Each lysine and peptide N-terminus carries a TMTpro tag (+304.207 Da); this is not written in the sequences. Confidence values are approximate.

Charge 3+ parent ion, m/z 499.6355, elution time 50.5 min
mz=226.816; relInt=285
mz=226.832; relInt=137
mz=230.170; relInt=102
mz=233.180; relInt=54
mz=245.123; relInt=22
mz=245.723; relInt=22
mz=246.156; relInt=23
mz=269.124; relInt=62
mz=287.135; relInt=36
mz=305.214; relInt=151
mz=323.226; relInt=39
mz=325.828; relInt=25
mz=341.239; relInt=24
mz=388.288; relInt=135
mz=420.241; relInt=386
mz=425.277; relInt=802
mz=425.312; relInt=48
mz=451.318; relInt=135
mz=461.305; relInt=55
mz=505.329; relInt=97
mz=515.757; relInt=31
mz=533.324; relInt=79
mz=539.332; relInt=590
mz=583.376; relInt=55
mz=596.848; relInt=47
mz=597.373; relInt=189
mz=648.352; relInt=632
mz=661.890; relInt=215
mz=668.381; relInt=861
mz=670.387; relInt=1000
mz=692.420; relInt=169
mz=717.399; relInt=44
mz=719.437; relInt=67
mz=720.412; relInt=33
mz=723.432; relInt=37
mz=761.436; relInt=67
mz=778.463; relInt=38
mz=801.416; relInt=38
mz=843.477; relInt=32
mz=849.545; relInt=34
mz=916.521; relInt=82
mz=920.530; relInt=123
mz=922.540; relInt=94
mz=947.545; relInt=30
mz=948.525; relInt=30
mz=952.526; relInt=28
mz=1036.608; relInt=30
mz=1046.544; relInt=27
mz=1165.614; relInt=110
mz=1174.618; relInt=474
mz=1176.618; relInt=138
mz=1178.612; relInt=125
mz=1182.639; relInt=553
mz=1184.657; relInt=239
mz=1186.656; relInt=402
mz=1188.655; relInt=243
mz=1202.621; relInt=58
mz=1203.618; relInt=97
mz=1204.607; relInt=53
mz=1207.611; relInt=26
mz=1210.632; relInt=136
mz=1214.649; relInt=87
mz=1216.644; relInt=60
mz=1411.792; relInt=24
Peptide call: DLDLKER
Confidence in the match: 0.98
PTMs: only the fixed ones
Molecular formula: C53[13C]14H115N13[15N]4O20
Error: -0.6 ppm
Share of listed intensity explained: 33%
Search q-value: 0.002
Protein: CDP-diacylglycerol--serine O-phosphatidyltransferase (pssA, Q6MQI3)
Order not shown by the fragments: none
Fragment matches: 849.545 y4; 425.277 y4++; 539.332 y6++; 420.241 b1; 533.324 b2; 648.352 b3; 761.436 b4; 597.373 b5++; 661.890 b6++; 287.135 y2-NH3; 719.437 y3-NH3; 947.545 y5-NH3; 505.329 a2; 305.214 whole tag

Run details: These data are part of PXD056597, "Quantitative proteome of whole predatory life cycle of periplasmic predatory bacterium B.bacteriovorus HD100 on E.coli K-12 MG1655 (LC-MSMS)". The sample is from Bdellovibrio bacteriovorus HD100. Conditions of this sample: strain: HD100 and K-12 MG1655; material: cell pellet; genotype: wild type; medium: Ca/HEPES buffer. Protease for the digest: trypsin. Measured on Orbitrap Fusion Lumos.